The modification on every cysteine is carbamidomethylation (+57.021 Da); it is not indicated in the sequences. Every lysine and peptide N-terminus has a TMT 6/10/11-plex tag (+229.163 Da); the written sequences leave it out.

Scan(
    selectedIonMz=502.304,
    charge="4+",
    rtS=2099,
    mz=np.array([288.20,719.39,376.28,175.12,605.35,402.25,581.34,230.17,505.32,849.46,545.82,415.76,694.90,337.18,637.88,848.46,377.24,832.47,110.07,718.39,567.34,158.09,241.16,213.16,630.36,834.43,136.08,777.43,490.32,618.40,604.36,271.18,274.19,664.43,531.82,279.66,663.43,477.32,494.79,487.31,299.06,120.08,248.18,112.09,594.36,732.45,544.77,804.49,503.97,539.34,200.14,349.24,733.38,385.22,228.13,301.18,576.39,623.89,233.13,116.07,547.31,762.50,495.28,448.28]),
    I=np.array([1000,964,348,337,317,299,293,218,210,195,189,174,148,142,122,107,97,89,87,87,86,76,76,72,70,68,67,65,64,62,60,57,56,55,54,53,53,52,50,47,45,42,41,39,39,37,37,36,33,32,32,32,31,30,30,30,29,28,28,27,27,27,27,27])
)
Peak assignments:
y1+	376.28
y2+	505.32
y3+	618.40
y4+	732.45
b3++	415.76
b5++	545.82
b6++	581.34
b7++	637.88
b8++	694.90
y2-H2O+	487.31
immonium Y	136.08
cleaved tag	230.17
Rank 1: ENKPYALNLEK 99%
Modifications: only the fixed ones
Molecular formula: C83[13C]12H155N18[15N]3O25
Theoretical neutral mass: 2005.1817 Da
Share of listed intensity explained: 26%
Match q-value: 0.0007
Neutral mass: 2005.187 Da
Order not fixed by the main ion series: E1-K3, P4-Y5

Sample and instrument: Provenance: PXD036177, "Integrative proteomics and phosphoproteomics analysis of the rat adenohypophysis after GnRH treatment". Taxon: Rattus norvegicus. Digestion of the proteins employed trypsin. Setup: Q Exactive HF, HCD.